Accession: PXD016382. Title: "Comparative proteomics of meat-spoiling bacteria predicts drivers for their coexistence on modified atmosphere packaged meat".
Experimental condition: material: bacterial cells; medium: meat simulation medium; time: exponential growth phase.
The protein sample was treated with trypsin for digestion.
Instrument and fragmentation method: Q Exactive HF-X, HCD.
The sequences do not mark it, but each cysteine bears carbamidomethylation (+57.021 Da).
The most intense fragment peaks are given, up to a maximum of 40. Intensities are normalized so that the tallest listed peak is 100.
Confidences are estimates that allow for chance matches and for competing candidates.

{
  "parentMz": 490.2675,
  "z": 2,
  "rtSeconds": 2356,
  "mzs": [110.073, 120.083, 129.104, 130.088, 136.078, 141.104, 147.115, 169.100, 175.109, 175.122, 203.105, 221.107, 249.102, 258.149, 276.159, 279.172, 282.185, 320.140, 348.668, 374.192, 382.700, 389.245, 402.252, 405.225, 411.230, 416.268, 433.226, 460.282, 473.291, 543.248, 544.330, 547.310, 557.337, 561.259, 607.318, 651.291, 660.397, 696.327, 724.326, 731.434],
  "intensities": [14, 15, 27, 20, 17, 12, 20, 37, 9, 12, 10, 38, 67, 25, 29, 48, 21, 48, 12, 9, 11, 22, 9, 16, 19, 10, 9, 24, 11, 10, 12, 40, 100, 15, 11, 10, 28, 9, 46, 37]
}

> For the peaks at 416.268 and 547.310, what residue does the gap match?
With a residue mass of 131.040, methionine (M) matches the gap of 131.042.

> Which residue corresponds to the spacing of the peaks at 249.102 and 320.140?
Spacing 71.038 -> alanine (A), residue mass 71.037.

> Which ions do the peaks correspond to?
y1 (175.122) | y3 (416.268) | y4 (547.310) | y5 (660.397) | y6 (731.434) | b2 (249.102) | b3 (320.140) | b4 (433.226) | a2 (221.107) | Imm-H (110.073)

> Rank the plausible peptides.
1. (-17.03)-QHAIMQIR, 0.99

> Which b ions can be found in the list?
b2, b3 and b4.

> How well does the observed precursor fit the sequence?
The mass error is +13.8 ppm, as the calculated m/z is 490.2607.